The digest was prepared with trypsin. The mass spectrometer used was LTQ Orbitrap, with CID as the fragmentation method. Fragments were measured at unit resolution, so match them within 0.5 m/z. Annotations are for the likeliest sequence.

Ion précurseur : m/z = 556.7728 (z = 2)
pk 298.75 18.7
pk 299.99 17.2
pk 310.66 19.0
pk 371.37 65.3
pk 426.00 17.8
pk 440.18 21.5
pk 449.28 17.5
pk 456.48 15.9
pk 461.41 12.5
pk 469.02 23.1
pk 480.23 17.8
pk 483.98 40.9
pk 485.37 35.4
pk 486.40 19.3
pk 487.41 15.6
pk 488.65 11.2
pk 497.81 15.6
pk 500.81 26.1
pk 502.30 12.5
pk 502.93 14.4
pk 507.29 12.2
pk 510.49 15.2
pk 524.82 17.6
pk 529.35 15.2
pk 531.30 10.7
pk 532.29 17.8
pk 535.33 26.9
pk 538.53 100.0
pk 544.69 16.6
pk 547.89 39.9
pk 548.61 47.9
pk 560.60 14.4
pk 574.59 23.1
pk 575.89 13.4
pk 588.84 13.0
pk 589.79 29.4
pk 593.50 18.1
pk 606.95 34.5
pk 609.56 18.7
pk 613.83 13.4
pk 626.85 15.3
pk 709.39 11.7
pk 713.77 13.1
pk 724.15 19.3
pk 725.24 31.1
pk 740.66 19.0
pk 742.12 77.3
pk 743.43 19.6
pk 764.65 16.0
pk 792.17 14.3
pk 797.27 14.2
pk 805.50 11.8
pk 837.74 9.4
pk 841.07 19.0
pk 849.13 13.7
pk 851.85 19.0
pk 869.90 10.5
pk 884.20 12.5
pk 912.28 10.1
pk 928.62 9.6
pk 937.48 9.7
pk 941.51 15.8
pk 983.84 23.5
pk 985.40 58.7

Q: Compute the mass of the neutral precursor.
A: Mass (neutral) 1111.531 Da, computed as (m/z − 1.00728) × 2.

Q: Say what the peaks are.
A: {"371.37": "y3 +VPR", "742.12": "b6", "725.24": "b6-17", "547.89": "parent-18(2+)", "548.61": "parent-17(2+)"}

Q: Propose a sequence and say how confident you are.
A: KGYYDDVPR
Confidence: very likely

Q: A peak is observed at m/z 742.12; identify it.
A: The ion b6 accounts for m/z 742.12: the first 6 residues (KGYYDD), charge 1+.